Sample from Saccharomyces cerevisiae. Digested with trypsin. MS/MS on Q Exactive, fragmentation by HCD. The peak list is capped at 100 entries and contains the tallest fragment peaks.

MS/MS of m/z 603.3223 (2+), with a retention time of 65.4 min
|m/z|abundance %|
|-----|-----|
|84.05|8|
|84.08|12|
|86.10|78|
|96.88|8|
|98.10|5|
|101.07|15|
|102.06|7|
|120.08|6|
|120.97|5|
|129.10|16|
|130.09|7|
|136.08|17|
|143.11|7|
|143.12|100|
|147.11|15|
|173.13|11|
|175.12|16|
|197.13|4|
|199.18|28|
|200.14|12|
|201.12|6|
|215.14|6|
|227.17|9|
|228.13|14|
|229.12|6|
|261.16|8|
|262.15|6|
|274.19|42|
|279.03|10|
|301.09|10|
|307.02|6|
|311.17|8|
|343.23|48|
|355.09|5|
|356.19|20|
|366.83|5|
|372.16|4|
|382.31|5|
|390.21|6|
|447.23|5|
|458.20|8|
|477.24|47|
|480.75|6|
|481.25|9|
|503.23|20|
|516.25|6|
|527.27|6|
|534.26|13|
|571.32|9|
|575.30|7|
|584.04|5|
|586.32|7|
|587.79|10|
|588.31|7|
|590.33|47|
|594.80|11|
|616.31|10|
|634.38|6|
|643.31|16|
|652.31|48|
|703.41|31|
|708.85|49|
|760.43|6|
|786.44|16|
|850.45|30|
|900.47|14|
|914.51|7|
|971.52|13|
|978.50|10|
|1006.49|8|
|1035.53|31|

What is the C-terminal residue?
R, arginine.

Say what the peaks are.
y1 +R (175.12), y2 +S (262.15), y3 +Q (390.21), y4 +S (477.24), y5 +I (590.33), y6 +I (703.41), y7 +M(+15.99) (850.45), y8 +Q (978.50), y9 +G (1035.53), b2 +(+57.02)-LG (228.13), b3 +Q (356.19), b4 +M(+15.99) (503.23), b5 +I (616.31), y7-CH4SO (786.44), y8-CH4SO (914.51), y8-H2O^2+ (480.75), y9-CH4SO (971.52), a1 (143.12), a2 (200.14), parent-CH4SO^2+ (571.32), parent-NH3^2+ (594.80), int. IS-CO (173.13), int. II-CO (199.18), int. IS (201.12), int. II (227.17), Imm-Q-NH3 (84.05), Imm-L/I (86.10), Imm-Q (101.07)

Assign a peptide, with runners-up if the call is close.
  (+57.02)-LGQM(+15.99)IISQSR [85%]